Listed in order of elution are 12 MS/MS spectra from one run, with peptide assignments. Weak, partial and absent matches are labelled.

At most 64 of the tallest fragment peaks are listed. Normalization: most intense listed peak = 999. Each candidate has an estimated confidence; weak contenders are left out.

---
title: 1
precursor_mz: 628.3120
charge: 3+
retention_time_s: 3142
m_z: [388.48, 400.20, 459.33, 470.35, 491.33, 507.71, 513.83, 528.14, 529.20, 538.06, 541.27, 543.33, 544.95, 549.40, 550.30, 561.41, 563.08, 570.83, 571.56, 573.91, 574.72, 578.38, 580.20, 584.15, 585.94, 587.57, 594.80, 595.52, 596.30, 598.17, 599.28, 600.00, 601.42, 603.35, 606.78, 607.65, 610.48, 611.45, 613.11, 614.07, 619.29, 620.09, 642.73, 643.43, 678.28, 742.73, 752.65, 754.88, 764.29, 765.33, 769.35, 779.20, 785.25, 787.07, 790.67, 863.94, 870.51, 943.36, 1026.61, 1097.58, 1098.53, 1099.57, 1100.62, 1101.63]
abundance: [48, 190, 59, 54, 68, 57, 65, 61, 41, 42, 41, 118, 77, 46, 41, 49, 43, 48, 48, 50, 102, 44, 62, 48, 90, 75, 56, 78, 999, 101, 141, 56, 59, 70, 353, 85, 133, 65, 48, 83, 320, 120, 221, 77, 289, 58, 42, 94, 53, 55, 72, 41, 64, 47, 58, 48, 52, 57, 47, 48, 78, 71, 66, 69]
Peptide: (tmt)-C(cam)C(cam)QPPAAAQAAQPAGR, 85%
Fragment ions: [(400.20, "y4"), (528.14, "y5"), (543.33, "b8^2"), (598.17, "b9-H2O^2"), (599.28, "y6"), (603.35, "y13^2"), (642.73, "b10^2"), (678.28, "b3 or b11^2"), (943.36, "b6")]

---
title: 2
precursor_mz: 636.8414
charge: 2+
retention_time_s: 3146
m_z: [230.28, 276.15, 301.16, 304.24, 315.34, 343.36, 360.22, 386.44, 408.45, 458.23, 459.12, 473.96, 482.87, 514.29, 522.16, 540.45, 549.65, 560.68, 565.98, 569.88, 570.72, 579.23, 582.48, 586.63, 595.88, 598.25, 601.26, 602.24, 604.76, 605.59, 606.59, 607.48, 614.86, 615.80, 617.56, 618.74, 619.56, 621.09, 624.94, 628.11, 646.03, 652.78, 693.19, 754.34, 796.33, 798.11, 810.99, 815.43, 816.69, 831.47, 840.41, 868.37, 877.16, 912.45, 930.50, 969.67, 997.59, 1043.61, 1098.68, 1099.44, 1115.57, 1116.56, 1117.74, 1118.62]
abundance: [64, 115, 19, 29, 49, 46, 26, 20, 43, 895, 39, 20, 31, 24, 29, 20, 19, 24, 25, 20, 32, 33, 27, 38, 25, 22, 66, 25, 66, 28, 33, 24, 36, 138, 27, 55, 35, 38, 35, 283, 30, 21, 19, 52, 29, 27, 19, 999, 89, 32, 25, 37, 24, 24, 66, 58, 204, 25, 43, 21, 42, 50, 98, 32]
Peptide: (tmt)-LDPAQNETR, 75%
Fragment ions: [(276.15, "y2"), (343.36, "b1"), (458.23, "b2"), (459.12, "b2 M+1"), (628.11, "precursor-H2O^2"), (754.34, "b5"), (815.43, "y7"), (868.37, "b6"), (912.45, "y8-H2O"), (930.50, "y8"), (997.59, "b7"), (1098.68, "b8")]

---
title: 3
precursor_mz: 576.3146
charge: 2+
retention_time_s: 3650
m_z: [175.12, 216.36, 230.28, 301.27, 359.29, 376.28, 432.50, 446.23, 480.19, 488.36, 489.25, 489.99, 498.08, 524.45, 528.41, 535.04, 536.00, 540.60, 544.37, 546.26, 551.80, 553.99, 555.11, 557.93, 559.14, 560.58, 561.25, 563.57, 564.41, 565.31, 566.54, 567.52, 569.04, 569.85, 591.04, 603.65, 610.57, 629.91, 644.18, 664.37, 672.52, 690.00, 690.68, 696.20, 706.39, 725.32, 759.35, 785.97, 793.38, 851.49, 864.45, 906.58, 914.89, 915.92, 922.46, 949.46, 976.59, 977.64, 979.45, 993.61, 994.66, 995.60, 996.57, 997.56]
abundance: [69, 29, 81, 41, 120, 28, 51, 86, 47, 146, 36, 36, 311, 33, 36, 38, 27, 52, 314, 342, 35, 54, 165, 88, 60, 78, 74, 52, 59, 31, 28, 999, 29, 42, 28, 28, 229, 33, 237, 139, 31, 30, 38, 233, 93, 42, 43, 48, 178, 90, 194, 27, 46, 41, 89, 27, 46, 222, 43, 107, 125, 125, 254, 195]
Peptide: (tmt)-AAYEEAIR, 55%
Fragment ions: [(175.12, "y1"), (301.27, "b1"), (359.29, "y3"), (488.36, "y4"), (489.25, "y4 M+1"), (567.52, "precursor-H2O^2"), (664.37, "b4"), (793.38, "b5"), (851.49, "y7"), (864.45, "b6"), (977.64, "b7")]

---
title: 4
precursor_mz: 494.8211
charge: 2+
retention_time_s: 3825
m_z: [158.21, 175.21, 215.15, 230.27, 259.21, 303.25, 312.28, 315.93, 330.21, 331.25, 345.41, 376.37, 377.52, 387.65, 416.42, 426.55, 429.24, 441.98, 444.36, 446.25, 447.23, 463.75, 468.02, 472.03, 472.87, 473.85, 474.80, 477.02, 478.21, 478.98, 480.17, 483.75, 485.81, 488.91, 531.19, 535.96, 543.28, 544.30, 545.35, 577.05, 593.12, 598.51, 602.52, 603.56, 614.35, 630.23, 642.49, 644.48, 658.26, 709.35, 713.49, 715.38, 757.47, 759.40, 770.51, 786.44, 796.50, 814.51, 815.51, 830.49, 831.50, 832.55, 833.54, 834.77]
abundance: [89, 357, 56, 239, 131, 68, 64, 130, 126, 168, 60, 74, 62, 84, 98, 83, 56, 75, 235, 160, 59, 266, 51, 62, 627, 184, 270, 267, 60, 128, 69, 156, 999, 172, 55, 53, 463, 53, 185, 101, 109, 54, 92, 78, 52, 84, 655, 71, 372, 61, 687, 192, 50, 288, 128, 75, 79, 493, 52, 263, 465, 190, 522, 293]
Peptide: (tmt)-TLVVATR, 90%
Fragment ions: [(175.21, "y1"), (259.21, "y2-NH3"), (303.25, "a1"), (330.21, "y3-NH3 or y6^2"), (331.25, "b1"), (416.42, "a2"), (429.24, "y4-NH3"), (444.36, "b2"), (446.25, "y4"), (447.23, "y4 M+1"), (485.81, "precursor-H2O^2"), (543.28, "b3"), (544.30, "b3 M+1"), (545.35, "y5"), (642.49, "b4"), (658.26, "y6"), (713.49, "b5"), (796.50, "b6-H2O"), (814.51, "b6"), (815.51, "b6 M+1")]

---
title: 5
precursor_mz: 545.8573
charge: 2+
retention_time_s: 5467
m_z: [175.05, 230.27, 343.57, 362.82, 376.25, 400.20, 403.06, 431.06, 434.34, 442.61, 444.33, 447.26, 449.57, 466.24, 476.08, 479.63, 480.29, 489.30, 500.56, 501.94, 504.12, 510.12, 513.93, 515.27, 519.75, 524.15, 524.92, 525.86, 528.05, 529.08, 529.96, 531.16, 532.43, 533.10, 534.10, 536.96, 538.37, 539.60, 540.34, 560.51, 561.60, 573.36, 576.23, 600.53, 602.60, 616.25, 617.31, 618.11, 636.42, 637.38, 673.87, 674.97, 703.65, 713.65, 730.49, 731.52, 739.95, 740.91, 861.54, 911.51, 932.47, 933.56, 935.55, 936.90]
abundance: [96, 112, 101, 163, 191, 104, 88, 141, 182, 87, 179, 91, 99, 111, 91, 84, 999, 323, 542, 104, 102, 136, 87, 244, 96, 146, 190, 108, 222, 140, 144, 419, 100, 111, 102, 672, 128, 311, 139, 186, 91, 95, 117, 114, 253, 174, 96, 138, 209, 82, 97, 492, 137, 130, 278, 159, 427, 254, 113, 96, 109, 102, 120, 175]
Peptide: unknown

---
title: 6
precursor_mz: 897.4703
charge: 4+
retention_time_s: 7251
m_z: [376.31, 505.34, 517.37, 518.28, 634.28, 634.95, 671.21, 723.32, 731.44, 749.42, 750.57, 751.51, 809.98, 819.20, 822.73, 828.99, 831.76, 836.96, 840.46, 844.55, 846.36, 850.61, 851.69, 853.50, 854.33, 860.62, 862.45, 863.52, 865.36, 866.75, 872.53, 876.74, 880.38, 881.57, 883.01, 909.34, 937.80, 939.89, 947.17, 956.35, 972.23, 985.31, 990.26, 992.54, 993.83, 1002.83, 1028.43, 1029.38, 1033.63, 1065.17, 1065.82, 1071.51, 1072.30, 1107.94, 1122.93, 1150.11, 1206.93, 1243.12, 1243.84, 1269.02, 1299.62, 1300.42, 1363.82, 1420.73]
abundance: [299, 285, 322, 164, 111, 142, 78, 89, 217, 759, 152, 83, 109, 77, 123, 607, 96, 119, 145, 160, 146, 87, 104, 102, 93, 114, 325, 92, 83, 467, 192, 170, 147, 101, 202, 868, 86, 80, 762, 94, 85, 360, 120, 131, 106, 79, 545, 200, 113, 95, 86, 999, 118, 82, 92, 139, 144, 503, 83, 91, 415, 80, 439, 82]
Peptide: unidentified

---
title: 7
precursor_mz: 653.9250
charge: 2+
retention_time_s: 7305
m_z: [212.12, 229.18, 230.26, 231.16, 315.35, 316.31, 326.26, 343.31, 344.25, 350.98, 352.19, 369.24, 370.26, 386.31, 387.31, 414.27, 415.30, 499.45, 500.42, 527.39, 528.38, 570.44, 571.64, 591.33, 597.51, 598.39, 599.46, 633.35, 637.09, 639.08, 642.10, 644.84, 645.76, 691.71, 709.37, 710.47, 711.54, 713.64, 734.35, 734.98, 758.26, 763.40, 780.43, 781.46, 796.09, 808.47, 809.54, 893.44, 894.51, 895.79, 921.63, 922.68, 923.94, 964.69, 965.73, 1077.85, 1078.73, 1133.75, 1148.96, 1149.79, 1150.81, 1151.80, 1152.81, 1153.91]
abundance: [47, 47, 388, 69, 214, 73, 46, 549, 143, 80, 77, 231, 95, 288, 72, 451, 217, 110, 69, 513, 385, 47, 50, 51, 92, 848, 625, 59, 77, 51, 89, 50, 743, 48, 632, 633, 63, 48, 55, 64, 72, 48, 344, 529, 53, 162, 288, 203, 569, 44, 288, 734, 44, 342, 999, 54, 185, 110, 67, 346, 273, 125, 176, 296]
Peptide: (tmt)-LALAPLLPNR, 90%
Fragment ions: [(315.35, "a1"), (343.31, "b1"), (369.24, "y3-NH3"), (386.31, "a2 or y3"), (414.27, "b2"), (499.45, "a3 or y4"), (527.39, "b3"), (570.44, "a4"), (598.39, "b4"), (644.84, "precursor-H2O^2"), (709.37, "y6"), (763.40, "y7-NH3"), (780.43, "y7"), (808.47, "b6"), (893.44, "y8"), (921.63, "b7"), (964.69, "y9")]

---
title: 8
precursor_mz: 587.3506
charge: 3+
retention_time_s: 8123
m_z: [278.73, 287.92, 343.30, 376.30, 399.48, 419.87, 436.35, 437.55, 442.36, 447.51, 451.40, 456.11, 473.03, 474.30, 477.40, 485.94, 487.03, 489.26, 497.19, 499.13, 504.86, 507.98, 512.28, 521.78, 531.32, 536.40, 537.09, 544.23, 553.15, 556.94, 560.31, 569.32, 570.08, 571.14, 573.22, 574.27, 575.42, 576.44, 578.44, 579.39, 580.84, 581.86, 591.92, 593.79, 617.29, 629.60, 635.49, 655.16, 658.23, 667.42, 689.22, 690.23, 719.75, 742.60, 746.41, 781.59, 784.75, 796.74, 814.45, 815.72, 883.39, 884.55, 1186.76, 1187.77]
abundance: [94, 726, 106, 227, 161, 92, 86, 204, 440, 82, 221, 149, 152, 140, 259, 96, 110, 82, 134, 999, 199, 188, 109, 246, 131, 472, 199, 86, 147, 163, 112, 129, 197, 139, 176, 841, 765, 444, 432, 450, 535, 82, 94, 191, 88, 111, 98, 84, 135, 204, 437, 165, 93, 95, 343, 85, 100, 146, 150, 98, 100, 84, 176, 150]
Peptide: (tmt)-LPINFSLGDPTK(tmt), 99%
Fragment ions: [(287.92, "y3^2"), (343.30, "b1"), (376.30, "y1"), (442.36, "b6-H2O^2"), (451.40, "b6^2"), (477.40, "y2"), (499.13, "b7-H2O^2"), (507.98, "b7^2"), (536.40, "b8^2"), (574.27, "y3"), (593.79, "b9^2"), (667.42, "b4"), (689.22, "y4"), (690.23, "y4 M+1"), (746.41, "y5"), (814.45, "b5"), (1186.76, "b9"), (1187.77, "b9 M+1")]

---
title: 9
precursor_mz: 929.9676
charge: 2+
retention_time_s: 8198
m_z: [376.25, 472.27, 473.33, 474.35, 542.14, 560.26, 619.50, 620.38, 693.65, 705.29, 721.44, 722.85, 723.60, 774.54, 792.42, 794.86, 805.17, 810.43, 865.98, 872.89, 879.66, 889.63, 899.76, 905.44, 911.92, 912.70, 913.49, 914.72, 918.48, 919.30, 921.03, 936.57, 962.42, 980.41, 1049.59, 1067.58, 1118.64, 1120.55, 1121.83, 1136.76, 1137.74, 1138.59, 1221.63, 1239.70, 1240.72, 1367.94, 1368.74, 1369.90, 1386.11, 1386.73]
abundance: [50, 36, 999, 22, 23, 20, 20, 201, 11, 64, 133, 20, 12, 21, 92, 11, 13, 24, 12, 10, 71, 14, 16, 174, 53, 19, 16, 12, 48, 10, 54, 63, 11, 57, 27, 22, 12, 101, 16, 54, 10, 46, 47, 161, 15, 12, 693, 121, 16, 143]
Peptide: unidentified

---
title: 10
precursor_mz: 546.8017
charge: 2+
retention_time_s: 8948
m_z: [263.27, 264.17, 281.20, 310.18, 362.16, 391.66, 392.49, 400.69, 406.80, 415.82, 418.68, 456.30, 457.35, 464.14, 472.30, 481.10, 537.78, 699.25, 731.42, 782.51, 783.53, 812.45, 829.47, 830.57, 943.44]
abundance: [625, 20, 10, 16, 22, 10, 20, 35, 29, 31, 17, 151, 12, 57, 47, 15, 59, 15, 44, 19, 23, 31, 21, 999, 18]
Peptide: no peptide assigned

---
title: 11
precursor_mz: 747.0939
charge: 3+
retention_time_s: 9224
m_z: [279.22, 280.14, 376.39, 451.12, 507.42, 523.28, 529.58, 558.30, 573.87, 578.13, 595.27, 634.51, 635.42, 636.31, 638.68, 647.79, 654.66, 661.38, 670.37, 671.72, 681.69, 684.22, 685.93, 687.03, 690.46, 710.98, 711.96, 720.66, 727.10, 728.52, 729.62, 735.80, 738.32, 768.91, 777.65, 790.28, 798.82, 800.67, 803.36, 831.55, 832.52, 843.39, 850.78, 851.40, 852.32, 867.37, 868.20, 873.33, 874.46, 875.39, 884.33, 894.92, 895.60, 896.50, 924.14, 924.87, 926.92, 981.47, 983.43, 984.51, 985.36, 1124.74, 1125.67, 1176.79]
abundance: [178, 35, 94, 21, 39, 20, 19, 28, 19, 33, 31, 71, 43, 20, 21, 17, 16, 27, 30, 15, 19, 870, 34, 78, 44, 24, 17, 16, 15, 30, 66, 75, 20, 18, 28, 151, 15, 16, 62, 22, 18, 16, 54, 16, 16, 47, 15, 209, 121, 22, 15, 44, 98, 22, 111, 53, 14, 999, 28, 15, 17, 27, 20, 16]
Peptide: (tmt)-K(tmt)ELLDPLVPDPLGDPY, 70%
Fragment ions: [(279.22, "y2"), (451.12, "y4"), (634.51, "b7^2"), (661.38, "y6"), (684.22, "b8^2"), (790.28, "b10^2"), (873.33, "y8"), (874.46, "y8 M+1"), (981.47, "b14^2")]

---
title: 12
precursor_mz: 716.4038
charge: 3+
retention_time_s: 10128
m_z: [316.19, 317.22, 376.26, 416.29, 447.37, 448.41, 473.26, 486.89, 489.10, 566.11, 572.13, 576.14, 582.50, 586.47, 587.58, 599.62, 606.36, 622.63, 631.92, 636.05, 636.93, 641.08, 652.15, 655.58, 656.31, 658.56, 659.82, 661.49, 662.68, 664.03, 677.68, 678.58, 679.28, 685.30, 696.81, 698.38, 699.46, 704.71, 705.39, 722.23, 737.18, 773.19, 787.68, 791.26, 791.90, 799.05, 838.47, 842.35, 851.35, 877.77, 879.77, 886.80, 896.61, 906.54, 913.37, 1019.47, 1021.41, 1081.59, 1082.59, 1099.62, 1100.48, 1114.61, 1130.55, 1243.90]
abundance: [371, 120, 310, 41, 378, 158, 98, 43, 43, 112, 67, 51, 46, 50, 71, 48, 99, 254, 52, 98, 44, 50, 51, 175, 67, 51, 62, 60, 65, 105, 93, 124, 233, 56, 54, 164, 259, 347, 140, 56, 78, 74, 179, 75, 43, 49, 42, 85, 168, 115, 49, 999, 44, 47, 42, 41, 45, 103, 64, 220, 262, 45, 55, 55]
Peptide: (tmt)-FAFSGFPFLLDTQAK(tmt), 90%
Fragment ions: [(376.26, "y1"), (447.37, "y2"), (566.11, "b8^2"), (622.63, "b9^2 or y9-H2O^2"), (658.56, "y4-H2O"), (679.28, "b10^2"), (704.71, "y10^2"), (851.35, "b13^2"), (877.77, "b14-H2O^2 or y14-NH3^2"), (1130.55, "b8")]

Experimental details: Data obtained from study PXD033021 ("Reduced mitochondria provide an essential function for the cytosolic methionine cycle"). The biological source of the sample is Paratrimastix pyriformis. Experimental condition: material: cells; tmt channels: differential centrifugation subcellular fractions (LOPIT). The protein sample was treated with trypsin for digestion. MS2 spectra: CID, acquired on Orbitrap Fusion. Fragment masses are of low resolution, good to about 0.5 m/z.